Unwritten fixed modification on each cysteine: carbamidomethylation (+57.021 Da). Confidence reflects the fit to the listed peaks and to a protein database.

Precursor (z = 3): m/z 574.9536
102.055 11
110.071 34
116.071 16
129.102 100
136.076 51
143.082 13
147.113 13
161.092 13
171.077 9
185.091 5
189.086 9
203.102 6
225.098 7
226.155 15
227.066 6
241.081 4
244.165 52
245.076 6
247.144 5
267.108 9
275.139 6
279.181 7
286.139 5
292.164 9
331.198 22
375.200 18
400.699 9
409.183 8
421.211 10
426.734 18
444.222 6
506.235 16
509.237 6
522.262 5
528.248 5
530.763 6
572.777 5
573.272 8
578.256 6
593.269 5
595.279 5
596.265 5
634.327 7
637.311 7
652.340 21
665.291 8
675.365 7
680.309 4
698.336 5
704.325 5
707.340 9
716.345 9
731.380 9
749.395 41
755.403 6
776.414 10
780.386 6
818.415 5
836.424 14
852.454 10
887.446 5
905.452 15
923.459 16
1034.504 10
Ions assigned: 147.113 -> y1 | 244.165 -> y2 | 331.198 -> y3 | 652.340 -> y6 | 749.395 -> y7 | 375.200 -> y7(2+) | 836.424 -> y8 | 923.459 -> y9 | 530.763 -> y10(2+) | 595.279 -> y11(2+) | 716.345 -> y13(2+) | 780.386 -> y14(2+) | 292.164 -> b2 | 421.211 -> b3 | 400.699 -> b6(2+) | 444.222 -> b7(2+) | 129.102 -> y1-H2O | 226.155 -> y2-H2O | 634.327 -> y6-H2O | 731.380 -> y7-H2O | 818.415 -> y8-H2O | 905.452 -> y9-H2O | 707.340 -> y13-H2O(2+) | 275.139 -> b2-NH3 | 185.091 -> SP internal | 225.098 -> HS internal | 267.108 -> EH internal | 409.183 -> HSSP internal | 506.235 -> PPSHS internal | 509.237 -> EIEH internal | 102.055 -> imm E | 110.071 -> imm H | 136.076 -> imm Y
Top hit: YKEIEHSSPPSHSPK (confidence 0.99)
Chemical formula: C76H115N21O25
Calculated mass: 1721.8373 Da
Matched intensity: 71%
Bond coverage: 12 of 14

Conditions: Sample conditions: run type: standard. Note that fragmentation was by HCD. No biological sample was used; the peptides were synthesised.